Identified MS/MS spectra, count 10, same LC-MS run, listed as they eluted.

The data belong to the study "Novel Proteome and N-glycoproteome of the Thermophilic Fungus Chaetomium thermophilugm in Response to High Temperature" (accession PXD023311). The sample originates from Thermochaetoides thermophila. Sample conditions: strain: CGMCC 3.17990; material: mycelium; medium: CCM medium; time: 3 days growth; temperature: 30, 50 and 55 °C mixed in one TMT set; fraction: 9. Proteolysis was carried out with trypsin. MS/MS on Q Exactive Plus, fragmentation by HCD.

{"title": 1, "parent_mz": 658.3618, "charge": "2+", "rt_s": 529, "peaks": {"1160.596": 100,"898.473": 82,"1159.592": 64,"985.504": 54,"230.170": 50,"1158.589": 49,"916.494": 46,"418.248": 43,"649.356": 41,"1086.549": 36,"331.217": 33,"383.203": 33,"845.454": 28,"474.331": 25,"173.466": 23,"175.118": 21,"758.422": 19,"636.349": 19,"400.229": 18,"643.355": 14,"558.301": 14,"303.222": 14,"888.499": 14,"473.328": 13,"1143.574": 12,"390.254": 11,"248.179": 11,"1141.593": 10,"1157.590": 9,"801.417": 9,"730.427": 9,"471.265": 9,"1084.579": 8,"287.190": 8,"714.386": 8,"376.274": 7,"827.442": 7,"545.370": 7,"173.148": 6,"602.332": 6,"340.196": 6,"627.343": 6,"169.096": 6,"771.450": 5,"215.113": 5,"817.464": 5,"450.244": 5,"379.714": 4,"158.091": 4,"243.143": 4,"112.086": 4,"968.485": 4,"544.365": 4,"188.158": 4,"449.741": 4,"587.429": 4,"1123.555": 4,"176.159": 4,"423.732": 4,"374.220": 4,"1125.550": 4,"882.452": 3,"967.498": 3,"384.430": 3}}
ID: (tmt)-TSPSGVSAPAGR
Confidence in the match: high
Calculated mass: 1314.7095 Da
Error: -0.3 ppm
Organism: Chaetomium thermophilum
Precursor neutral mass: 1314.709 Da
Identified fragments: y1 (175.118), y4 (400.229), y5 (471.265), y6 (558.301), y8 (714.386), y9 (801.417), y10 (898.473), y10++ (449.741), y11 (985.504), b1 (331.217), b2 (418.248), b4 (602.332), b6 (758.422), b7 (845.454), b8 (916.494), b10 (1084.579), b11 (1141.593), y1-NH3 (158.091), y2-NH3 (215.113), y4-NH3 (383.203), y11-H2O (967.498), y11-NH3 (968.485), b7-H2O (827.442), a1 (303.222), a2 (390.254), a6 (730.427), a7 (817.464), a8 (888.499), parent-H2O++ (649.356), internal AP (169.096), immonium R-NH3 (112.086), tag ion (230.170)

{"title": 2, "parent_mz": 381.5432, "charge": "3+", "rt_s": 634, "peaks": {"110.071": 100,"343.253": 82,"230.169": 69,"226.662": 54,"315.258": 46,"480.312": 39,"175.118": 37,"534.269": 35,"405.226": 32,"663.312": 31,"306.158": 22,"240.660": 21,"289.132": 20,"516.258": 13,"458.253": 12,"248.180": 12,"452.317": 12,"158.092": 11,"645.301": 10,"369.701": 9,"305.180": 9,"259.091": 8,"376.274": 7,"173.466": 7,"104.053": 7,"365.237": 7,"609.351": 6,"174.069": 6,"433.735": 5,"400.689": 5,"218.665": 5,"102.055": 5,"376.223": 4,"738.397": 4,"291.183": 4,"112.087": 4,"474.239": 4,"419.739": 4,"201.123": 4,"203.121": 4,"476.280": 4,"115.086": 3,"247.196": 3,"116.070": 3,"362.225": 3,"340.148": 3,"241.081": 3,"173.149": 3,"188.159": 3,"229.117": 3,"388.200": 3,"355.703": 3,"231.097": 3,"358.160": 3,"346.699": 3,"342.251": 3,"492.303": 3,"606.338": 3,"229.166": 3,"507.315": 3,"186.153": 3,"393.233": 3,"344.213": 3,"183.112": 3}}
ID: (tmt)-IHEEVMR
Confidence in the match: high
Calculated mass: 1141.6117 Da
Error: -3.4 ppm
Organism: Chaetomium thermophilum
Precursor neutral mass: 1141.608 Da
Identified fragments: y1 (175.118), y2 (306.158), y3 (405.226), y4 (534.269), y5 (663.312), y6++ (400.689), b1 (343.253), b2 (480.312), b2++ (240.660), b3 (609.351), b3++ (305.180), b4 (738.397), b4++ (369.701), y1-NH3 (158.092), y2-NH3 (289.132), y3-NH3 (388.200), y4-H2O (516.258), y5-H2O (645.301), a1 (315.258), a2 (452.317), internal EV-CO (201.123), internal EV (229.117), internal EE-CO (231.097), internal EE-H2O (241.081), internal EE (259.091), internal EEV-H2O (340.148), internal EEV (358.160), immonium E (102.055), immonium M (104.053), immonium H (110.071), immonium R-NH3 (112.087), tag ion (230.169)

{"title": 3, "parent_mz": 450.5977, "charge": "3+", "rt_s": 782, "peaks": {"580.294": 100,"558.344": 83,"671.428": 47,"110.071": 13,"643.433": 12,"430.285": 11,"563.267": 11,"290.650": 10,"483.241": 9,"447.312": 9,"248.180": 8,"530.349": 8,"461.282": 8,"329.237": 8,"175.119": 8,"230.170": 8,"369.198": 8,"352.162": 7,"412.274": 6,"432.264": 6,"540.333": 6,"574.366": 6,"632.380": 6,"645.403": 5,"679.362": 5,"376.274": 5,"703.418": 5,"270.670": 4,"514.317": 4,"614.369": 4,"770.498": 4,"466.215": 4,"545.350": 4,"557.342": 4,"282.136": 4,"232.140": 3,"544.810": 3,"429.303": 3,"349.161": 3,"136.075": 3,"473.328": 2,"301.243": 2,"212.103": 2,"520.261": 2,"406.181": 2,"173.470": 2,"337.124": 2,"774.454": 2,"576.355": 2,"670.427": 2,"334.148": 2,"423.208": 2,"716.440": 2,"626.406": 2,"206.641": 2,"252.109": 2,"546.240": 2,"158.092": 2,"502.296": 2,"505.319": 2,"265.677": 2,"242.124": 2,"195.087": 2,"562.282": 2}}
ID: (tmt)-VTQLVPNHGR
Confidence in the match: high
Calculated mass: 1348.7778 Da
Error: -4.8 ppm
Organism: Chaetomium thermophilum
Precursor neutral mass: 1348.771 Da
Identified fragments: y1 (175.119), y2 (232.140), y3 (369.198), y4 (483.241), y4++ (242.124), y5 (580.294), y5++ (290.650), y6 (679.362), b1 (329.237), b2 (430.285), b3 (558.344), b4 (671.428), b5 (770.498), y1-NH3 (158.092), y4-NH3 (466.215), y5-NH3 (563.267), y5-NH3++ (282.136), b2-H2O (412.274), b3-H2O (540.333), a1 (301.243), a3 (530.349), a4 (643.433), internal HG (195.087), internal PN (212.103), internal NH (252.109), internal PNH (349.161), internal PNHG (406.181), immonium H (110.071), tag ion (230.170)

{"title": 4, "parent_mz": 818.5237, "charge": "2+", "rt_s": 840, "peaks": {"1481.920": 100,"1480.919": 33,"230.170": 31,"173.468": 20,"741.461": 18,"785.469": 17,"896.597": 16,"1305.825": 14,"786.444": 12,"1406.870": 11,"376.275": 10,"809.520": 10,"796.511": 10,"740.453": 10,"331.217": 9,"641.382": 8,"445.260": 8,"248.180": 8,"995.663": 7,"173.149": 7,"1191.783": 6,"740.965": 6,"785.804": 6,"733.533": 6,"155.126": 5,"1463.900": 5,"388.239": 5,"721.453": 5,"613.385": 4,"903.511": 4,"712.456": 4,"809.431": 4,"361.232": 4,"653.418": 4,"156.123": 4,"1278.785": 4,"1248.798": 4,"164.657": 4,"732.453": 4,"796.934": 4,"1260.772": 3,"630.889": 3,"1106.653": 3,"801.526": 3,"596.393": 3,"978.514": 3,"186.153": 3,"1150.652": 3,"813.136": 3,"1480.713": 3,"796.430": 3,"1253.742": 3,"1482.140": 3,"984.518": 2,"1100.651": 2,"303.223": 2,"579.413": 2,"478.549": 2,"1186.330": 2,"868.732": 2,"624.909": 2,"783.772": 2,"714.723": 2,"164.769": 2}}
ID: (tmt)-TGGPVVYK(tmt)K(tmt)
Confidence in the match: high
Calculated mass: 1635.0328 Da
Error: +0.0 ppm
Organism: Chaetomium thermophilum
Precursor neutral mass: 1635.033 Da
Identified fragments: y1 (376.275), y2 (733.533), y3 (896.597), y4 (995.663), y6 (1191.783), y6++ (596.393), y7 (1248.798), y7++ (624.909), y8 (1305.825), y8++ (653.418), b1 (331.217), b2 (388.239), b3 (445.260), b5 (641.382), b6 (740.453), b7 (903.511), b8 (1260.772), b8++ (630.889), a1 (303.223), a5 (613.385), a6 (712.456), parent-H2O++ (809.520), tag ion (230.170)

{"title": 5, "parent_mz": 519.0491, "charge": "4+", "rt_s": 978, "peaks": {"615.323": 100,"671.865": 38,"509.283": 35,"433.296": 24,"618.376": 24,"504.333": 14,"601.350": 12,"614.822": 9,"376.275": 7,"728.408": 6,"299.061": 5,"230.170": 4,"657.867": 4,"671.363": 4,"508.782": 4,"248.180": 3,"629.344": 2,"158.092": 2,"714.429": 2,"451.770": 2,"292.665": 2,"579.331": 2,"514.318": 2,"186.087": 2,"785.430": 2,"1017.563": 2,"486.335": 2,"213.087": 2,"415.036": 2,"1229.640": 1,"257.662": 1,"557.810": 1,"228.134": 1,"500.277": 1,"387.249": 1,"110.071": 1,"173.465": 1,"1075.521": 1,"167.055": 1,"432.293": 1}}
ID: (tmt)-K(tmt)GEEDPDLINAGK(tmt)
Confidence in the match: high
Calculated mass: 2072.1722 Da
Error: -2.4 ppm
Organism: Chaetomium thermophilum
Precursor neutral mass: 2072.167 Da
Identified fragments: y1 (376.275), y2 (433.296), y3 (504.333), y4 (618.376), b3++ (387.249), b4++ (451.770), b5 (1017.563), b5++ (509.283), b6++ (557.810), b7 (1229.640), b7++ (615.323), b8++ (671.865), b9++ (728.408), b10++ (785.430), y4-NH3 (601.350), y5-NH3 (714.429), b5-H2O++ (500.277), internal NA-CO (158.092), internal NA (186.087), internal DP (213.087), internal IN (228.134), tag ion (230.170)

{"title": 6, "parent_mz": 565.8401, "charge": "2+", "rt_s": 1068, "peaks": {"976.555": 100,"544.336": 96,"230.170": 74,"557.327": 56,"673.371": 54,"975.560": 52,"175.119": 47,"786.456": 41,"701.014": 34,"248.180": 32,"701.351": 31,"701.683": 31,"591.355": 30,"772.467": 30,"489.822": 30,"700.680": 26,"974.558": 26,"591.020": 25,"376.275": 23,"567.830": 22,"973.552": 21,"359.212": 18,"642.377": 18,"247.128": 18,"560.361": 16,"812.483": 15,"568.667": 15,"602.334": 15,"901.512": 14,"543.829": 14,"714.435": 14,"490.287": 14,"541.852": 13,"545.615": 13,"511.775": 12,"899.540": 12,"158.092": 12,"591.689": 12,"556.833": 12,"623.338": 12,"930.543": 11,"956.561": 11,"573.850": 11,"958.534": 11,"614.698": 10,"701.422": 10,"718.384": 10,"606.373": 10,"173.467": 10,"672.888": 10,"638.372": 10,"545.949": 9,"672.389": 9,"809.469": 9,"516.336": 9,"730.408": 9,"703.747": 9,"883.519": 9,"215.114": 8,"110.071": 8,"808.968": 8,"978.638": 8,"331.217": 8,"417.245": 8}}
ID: (tmt)-EAATAILGR
Confidence in the match: high
Calculated mass: 1129.6658 Da
Error: -0.1 ppm
Organism: Chaetomium thermophilum
Precursor neutral mass: 1129.666 Da
Identified fragments: y1 (175.119), y8 (772.467), b1 (359.212), b4 (602.334), b5 (673.371), b6 (786.456), b7 (899.540), b8 (956.561), y1-NH3 (158.092), y2-NH3 (215.114), a1 (331.217), parent-H2O++ (556.833), parent-NH3++ (557.327), tag ion (230.170)

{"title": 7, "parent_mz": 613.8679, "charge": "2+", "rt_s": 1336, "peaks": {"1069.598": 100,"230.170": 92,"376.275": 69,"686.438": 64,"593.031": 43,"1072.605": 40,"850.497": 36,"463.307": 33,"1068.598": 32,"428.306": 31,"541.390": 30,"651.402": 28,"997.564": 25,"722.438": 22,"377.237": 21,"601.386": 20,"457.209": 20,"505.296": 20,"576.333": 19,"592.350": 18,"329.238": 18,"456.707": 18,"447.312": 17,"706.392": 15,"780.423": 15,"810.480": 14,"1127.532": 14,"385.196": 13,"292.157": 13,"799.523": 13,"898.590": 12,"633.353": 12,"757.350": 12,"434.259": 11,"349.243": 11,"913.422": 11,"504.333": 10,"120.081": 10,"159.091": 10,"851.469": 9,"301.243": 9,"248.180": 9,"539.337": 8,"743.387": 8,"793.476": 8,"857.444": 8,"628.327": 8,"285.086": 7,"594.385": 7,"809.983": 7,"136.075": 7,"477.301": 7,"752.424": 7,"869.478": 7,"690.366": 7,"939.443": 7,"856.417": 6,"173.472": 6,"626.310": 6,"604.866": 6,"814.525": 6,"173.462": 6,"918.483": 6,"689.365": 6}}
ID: (tmt)-FGAAGFAK(tmt)
Confidence in the match: high
Calculated mass: 1225.7225 Da
Error: -1.0 ppm
Organism: Chaetomium thermophilum
Precursor neutral mass: 1225.721 Da
Identified fragments: y1 (376.275), y2 (447.312), y3 (594.385), y4 (651.402), y5 (722.438), y6 (793.476), y7 (850.497), b1 (377.237), b2 (434.259), b3 (505.296), b4 (576.333), b5 (633.353), b6 (780.423), a1 (349.243), a3 (477.301), a6 (752.424), parent-H2O++ (604.866), immonium F (120.081), tag ion (230.170)

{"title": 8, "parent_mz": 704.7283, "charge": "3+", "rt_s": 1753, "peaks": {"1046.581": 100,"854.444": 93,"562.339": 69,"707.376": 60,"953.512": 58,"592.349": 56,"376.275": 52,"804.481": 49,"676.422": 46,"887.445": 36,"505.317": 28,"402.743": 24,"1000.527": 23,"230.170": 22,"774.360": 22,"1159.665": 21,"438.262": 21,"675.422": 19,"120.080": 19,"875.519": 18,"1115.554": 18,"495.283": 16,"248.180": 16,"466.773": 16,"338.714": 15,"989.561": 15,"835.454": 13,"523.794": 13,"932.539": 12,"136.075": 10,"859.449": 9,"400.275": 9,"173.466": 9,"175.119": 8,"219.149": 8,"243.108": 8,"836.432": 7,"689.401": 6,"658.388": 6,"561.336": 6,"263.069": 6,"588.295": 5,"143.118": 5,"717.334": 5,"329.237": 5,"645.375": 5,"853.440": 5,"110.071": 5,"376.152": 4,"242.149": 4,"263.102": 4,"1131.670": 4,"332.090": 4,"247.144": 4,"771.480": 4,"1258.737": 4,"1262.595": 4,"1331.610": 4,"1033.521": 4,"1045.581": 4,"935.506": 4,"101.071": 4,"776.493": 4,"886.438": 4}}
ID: (tmt)-VAYLQAGGGIVFDSEK(tmt)
Confidence in the match: high
Calculated mass: 2111.1669 Da
Error: -1.8 ppm
Organism: Chaetomium thermophilum
Precursor neutral mass: 2111.163 Da
Identified fragments: y1 (376.275), y2 (505.317), y3 (592.349), y4 (707.376), y5 (854.444), y6 (953.512), b1 (329.237), b2 (400.275), b4 (676.422), b5 (804.481), b6 (875.519), b7 (932.539), b8 (989.561), b9 (1046.581), b10 (1159.665), b11 (1258.737), y5-H2O (836.432), y6-H2O (935.506), a10 (1131.670), internal VF-CO (219.149), internal LQ (242.149), internal AGGG (243.108), internal VF (247.144), internal FD (263.102), immonium Q (101.071), immonium F (120.080), immonium Y (136.075), tag ion (230.170)

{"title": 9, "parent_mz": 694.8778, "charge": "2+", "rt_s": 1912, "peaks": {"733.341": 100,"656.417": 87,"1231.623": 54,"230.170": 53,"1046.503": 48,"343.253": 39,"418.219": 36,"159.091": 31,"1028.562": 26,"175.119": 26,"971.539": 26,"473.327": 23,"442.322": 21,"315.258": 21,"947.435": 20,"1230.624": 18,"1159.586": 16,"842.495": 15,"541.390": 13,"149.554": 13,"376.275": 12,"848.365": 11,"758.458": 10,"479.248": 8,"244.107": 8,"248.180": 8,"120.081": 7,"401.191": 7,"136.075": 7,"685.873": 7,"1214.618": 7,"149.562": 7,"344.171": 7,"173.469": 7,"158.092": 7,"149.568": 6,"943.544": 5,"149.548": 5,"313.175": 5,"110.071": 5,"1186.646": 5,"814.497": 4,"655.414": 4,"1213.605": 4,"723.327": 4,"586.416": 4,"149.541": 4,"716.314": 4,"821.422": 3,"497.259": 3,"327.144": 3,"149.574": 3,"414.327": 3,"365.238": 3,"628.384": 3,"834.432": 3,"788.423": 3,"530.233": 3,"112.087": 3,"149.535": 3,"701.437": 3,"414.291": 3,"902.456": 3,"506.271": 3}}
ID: (tmt)-IVVDWEGWR
Confidence in the match: high
Calculated mass: 1387.7451 Da
Error: -2.9 ppm
Organism: Chaetomium thermophilum
Precursor neutral mass: 1387.741 Da
Identified fragments: y1 (175.119), y3 (418.219), y5 (733.341), y6 (848.365), y7 (947.435), y8 (1046.503), b1 (343.253), b2 (442.322), b3 (541.390), b4 (656.417), b5 (842.495), b6 (971.539), b7 (1028.562), y1-NH3 (158.092), y2-NH3 (344.171), y3-NH3 (401.191), y4-NH3 (530.233), y5-NH3 (716.314), a1 (315.258), a2 (414.327), a5 (814.497), a6 (943.544), parent-H2O++ (685.873), internal GW (244.107), immonium R-NH3 (112.087), immonium W (159.091), tag ion (230.170)

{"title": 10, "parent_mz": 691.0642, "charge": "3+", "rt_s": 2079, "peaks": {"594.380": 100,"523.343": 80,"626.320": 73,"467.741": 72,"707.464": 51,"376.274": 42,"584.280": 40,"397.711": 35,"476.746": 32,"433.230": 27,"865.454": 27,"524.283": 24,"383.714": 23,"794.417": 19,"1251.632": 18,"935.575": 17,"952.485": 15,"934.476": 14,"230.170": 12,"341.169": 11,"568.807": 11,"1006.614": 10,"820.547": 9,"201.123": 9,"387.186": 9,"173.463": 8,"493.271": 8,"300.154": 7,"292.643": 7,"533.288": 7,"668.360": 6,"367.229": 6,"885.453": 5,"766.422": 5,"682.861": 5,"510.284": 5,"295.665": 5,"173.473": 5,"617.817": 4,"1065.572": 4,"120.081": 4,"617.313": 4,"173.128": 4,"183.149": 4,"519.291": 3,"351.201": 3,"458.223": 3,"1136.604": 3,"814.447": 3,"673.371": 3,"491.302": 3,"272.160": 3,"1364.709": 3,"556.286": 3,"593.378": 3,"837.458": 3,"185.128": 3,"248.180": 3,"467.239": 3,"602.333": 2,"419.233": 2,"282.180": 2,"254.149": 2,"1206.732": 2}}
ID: (tmt)-HGC(cam)PLASLADLLAFK(tmt)
Confidence in the match: high
Calculated mass: 2070.1702 Da
Error: +0.3 ppm
Organism: Chaetomium thermophilum
Precursor neutral mass: 2070.171 Da
Identified fragments: y1 (376.274), y2 (523.343), y3 (594.380), y4 (707.464), y5 (820.547), y6 (935.575), y7 (1006.614), y9 (1206.732), b1 (367.229), b3 (584.280), b3++ (292.643), b4++ (341.169), b5 (794.417), b5++ (397.711), b6 (865.454), b6++ (433.230), b7 (952.485), b7++ (476.746), b8 (1065.572), b8++ (533.288), b9 (1136.604), b9++ (568.807), b10 (1251.632), b10++ (626.320), b11 (1364.709), b11++ (682.861), b7-H2O (934.476), b7-H2O++ (467.741), b8-H2O++ (524.283), b10-H2O++ (617.313), a3 (556.286), a5 (766.422), a6 (837.458), internal SL-CO (173.128), internal LA (185.128), internal SL (201.123), internal LAS-H2O (254.149), internal LAS (272.160), internal PLA (282.180), internal LAD (300.154), internal SLAD (387.186), immonium F (120.081), tag ion (230.170), b10-H2O++ isotope (617.817)